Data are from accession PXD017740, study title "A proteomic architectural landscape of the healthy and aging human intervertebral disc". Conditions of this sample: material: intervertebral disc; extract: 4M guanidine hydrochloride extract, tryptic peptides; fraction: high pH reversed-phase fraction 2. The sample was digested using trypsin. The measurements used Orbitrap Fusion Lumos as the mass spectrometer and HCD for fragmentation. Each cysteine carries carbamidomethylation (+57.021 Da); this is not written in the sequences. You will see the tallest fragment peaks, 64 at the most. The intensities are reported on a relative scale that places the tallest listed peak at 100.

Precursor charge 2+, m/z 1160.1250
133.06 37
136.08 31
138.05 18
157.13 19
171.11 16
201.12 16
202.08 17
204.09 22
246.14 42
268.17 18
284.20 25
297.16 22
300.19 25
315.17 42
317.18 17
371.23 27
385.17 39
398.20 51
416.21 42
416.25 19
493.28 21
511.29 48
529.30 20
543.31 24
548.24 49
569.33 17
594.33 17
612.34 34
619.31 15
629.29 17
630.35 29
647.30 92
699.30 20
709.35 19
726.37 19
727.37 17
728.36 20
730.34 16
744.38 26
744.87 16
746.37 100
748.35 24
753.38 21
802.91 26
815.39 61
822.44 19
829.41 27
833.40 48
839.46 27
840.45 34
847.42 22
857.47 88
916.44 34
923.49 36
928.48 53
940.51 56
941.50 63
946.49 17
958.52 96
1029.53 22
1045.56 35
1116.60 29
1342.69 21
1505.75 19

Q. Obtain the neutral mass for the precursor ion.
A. 2318.235 Da, which is the difference m/z − 1.00728 multiplied by 2.

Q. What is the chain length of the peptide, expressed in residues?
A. Peptide length = 22 residues.

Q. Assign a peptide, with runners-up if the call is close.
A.
  NSITLTNLTPGTEYVVSIVALN 99%

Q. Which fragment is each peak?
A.
ion	m/z
b9	958.52
internal-PGTEYV	647.30
b8	857.47
b9-NH3	941.50
b9-H2O	940.51
b4-H2O	398.20
internal-PGTEY	548.24
b5-H2O	511.29
y2	246.14
b4	416.21
b3	315.17
internal-PGTE	385.17
y1	133.06
b6-H2O	612.34
b8-NH3	840.45
Imm-Y	136.08
b6	630.35
b8-H2O	839.46
internal-SIVA	371.23
b7	744.38
internal-IVA	284.20
internal-VSI	300.19
b3-H2O	297.16
b13	1342.69
b5	529.30
b7-H2O	726.37
b14	1505.75
y4	416.25
b2	202.08
b7-NH3	727.37
y3	317.18
internal-SI	201.12
internal-VA	171.11

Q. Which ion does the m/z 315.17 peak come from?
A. Peak at m/z 315.17, assigned b3: the first 3 residues (NSI), charge 1+.

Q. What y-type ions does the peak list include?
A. y1, y2, y3 and y4.

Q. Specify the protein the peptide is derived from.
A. Fibronectin (FN1, P02751), residues 1502 to 1523.

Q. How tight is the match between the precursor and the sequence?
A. The mass error is -0.6 ppm, as the calculated m/z is 1160.1257.